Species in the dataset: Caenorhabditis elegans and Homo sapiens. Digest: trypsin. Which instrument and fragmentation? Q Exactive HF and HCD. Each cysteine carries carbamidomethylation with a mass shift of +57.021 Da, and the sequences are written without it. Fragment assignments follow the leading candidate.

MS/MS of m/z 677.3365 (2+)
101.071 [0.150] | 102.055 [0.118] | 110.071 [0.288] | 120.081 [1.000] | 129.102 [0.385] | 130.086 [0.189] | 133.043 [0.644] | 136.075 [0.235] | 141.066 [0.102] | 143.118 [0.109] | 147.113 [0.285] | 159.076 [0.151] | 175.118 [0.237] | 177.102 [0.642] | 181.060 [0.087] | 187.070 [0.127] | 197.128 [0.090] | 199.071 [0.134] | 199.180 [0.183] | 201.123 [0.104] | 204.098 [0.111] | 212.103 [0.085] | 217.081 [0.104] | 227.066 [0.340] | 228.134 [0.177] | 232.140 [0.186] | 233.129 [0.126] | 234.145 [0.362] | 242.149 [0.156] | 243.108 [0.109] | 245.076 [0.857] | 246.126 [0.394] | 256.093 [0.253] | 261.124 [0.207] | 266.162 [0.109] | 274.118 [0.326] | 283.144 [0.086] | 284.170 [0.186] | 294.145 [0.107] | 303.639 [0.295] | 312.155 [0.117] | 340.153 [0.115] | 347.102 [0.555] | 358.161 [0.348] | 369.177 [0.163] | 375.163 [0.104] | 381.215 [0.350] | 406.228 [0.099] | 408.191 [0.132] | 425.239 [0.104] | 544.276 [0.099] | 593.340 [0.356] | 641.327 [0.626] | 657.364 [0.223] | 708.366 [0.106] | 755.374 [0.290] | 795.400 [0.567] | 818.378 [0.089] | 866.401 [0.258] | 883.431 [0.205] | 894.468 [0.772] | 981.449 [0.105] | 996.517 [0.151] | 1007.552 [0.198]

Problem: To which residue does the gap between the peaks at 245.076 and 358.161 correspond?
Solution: Subtraction gives 113.085, which matches the residue mass of leucine or isoleucine (L/I) (113.084).

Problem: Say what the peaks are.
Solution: y1 = 147.113; y2 = 234.145; y3 = 381.215; y4 = 544.276; y5 = 641.327; y6 = 755.374; y7 = 883.431; y8 = 996.517; b2 = 245.076; b3 = 358.161; y1-H2O = 129.102; y1-NH3 = 130.086; y7-NH3 = 866.401; b2-H2O = 227.066; b3-H2O = 340.153; a1 = 102.055; a2 = 217.081; internal PYF = 408.191; immonium Q = 101.071; immonium F = 120.081; immonium Y = 136.075

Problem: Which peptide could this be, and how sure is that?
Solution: EDLLQNPYFSK [99%]